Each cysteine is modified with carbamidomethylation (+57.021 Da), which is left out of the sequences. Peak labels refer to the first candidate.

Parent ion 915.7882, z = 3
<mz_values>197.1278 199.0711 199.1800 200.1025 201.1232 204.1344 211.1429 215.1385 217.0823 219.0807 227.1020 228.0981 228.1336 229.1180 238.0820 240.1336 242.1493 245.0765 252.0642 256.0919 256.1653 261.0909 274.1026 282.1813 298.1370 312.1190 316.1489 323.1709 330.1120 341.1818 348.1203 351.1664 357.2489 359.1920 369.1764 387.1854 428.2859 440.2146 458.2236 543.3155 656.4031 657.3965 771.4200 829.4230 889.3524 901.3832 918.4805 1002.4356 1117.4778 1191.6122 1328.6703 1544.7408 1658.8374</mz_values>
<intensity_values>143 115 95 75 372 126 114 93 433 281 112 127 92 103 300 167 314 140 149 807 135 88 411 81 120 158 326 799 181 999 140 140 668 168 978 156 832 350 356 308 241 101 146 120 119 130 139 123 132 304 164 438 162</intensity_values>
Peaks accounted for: 357.2489 = y_3, 428.2859 = y_4, 543.3155 = y_5, 656.4031 = y_6, 771.4200 = y_7, 918.4805 = y_8, 1191.6122 = y_10, 1328.6703 = y_11, 1544.7408 = y_13, 829.4230 = y_14^2, 274.1026 = b_3, 387.1854 = b_4, 256.0919 = b_3-H2O, 369.1764 = b_4-H2O, 359.1920 = a_4, 199.0711 = internal-SE-H2O, 201.1232 = internal-SI, 211.1429 = internal-PI, 217.0823 = internal-SE, 219.0807 = internal-MS, 229.1180 = internal-EV, 242.1493 = internal-VAA, 256.1653 = internal-AAI, 282.1813 = internal-API, 298.1370 = internal-SEV-H2O, 316.1489 = internal-SEV, 330.1120 = internal-MSE-H2O, 348.1203 = internal-MSE
Candidates, best first: {"EGSIMSEVAAIISEHCLFDLDAPIK": "99%"}
Elemental formula: C120H193N29O40S2
Matched intensity: 62%
Cleavages seen: 12 of 24
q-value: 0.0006
Taxon: Bacillus subtilis
Precursor neutral mass: 2744.343 Da

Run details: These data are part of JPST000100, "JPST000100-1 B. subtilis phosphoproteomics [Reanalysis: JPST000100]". The sample comes from Bacillus subtilis. Recorded for this sample: extract: phosphopeptide enrichment. The peptides result from digestion with trypsin. Acquired on TripleTOF 5600.